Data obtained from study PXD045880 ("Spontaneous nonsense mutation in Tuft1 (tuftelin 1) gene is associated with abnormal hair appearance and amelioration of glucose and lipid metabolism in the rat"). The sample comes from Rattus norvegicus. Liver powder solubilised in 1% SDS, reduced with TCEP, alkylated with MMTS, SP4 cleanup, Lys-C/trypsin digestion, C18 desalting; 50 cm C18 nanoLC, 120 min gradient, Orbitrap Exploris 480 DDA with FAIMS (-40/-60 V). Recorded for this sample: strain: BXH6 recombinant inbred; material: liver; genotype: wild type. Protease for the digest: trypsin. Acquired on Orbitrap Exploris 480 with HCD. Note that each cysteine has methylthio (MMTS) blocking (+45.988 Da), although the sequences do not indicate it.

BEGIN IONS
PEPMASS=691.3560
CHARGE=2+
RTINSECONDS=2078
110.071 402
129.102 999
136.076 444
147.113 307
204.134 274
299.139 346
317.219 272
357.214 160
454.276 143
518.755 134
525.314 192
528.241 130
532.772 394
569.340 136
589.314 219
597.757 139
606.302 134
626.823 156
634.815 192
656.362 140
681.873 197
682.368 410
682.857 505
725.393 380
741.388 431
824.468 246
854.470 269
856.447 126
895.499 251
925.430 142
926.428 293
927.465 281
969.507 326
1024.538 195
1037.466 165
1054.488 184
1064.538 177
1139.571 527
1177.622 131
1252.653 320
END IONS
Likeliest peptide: LGNQDLGDHATLK
Estimated confidence: 99%
Calculated monoisotopic mass: 1380.6997 Da
Backbone bonds with an ion: 7 of 12
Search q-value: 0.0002
Observed mass: 1380.697 Da
Identified fragments:
110.07 → H immonium
129.10 → y1-H2O+
147.11 → y1+
528.24 → b5+
569.34 → y5+
606.30 → y11++
634.82 → y12++
741.39 → y7+
854.47 → y8+
969.51 → y9+
Looks chimeric with: KLDEAVAEAHLGK, charge 2, m/z 690.88; its peaks: y2+ 204.13, y3+ 317.22, b3+ 357.21, y4+ 454.28, y5+ 525.31, b6+ 656.36, y7+ 725.39, y9+ 895.50, y10+ 1024.54, b10+ 1064.54, y11+ 1139.57, b11+ 1177.62, y12+ 1252.65